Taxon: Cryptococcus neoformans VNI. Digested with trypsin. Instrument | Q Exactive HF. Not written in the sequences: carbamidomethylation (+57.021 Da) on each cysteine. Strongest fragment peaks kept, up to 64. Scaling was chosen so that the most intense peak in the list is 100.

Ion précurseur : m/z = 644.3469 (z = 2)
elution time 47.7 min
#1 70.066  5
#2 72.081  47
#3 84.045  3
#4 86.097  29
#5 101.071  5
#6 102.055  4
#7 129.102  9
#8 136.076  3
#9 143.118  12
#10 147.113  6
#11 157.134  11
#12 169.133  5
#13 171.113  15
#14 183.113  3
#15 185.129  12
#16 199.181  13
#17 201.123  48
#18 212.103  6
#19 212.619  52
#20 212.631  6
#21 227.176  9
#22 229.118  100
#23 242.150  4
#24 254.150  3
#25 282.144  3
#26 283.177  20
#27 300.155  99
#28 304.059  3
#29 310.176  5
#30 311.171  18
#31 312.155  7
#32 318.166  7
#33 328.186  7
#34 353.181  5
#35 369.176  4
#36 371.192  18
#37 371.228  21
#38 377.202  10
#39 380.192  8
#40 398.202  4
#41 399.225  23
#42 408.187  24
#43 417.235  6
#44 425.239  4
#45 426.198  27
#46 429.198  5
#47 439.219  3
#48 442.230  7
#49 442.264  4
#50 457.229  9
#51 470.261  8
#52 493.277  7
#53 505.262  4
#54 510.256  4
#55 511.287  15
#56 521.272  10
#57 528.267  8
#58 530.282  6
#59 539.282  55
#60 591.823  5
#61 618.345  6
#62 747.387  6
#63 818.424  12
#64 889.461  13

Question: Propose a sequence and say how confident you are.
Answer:
* VEAVAAEIQTEK - 0.90

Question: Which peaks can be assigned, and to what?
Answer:
mz,ion
147.113,y1 +K
377.202,y3 +TE
505.262,y4 +Q
618.345,y5 +I
747.387,y6 +E
818.424,y7 +A
889.461,y8 +A
530.282,y10++ +AV
229.118,b2 +VE
300.155,b3 +A
399.225,b4 +V
470.261,b5 +A
129.102,y1-H2O
282.144,b3-H2O
201.123,a2
371.228,a4
442.264,a5
143.118,AV-CO internal
171.113,AV internal
242.150,IQ internal
353.181,EIQ-H2O internal
371.192,EIQ internal
442.230,AEIQ internal
72.081,imm. V
84.045,imm. E-H2O
86.097,imm. L/I
101.071,imm. Q
102.055,imm. E